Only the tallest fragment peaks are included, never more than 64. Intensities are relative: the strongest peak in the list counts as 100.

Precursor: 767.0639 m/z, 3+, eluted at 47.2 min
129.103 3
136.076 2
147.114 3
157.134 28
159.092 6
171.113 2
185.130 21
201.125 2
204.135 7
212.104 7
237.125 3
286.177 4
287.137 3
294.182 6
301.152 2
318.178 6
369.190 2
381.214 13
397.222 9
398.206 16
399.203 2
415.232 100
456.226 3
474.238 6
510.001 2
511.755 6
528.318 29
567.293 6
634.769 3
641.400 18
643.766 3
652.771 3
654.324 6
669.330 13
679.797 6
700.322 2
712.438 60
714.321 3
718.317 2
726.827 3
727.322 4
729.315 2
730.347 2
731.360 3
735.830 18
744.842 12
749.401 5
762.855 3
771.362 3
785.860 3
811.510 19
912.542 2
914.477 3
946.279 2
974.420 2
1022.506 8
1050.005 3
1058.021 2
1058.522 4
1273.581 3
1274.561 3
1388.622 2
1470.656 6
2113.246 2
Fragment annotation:
147.11: y1
204.14: y2
318.18: y3
415.23: y4
528.32: y5
641.40: y6
712.44: y7
811.51: y8
912.54: y9
1058.02: y19^2
185.13: b2
286.18: b3
914.48: b8
1273.58: b11
744.84: b13^2
129.10: y1-H2O
301.15: y3-NH3
397.22: y4-H2O
398.21: y4-NH3
1470.66: b13-H2O
735.83: b13-H2O^2
785.86: b14-NH3^2
157.13: a2
171.11: internal VA
201.13: internal TV
212.10: internal PN
136.08: Imm-Y
1058.52: y19^2 isotope
Match: ALTYNTHIDEDNTVALLPNGK - confident
Molecular formula: C100H159N27O35
Calculated mass: 2298.1492 Da
Precursor mass error: +9.0 ppm
Explained intensity: 72%
Bonds covered: 13 of 20
Residues the ladder does not order: A1-L2, Y4-I8, D9-D11

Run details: Taxonomy: Homo sapiens. Precursor fragmentation: HCD.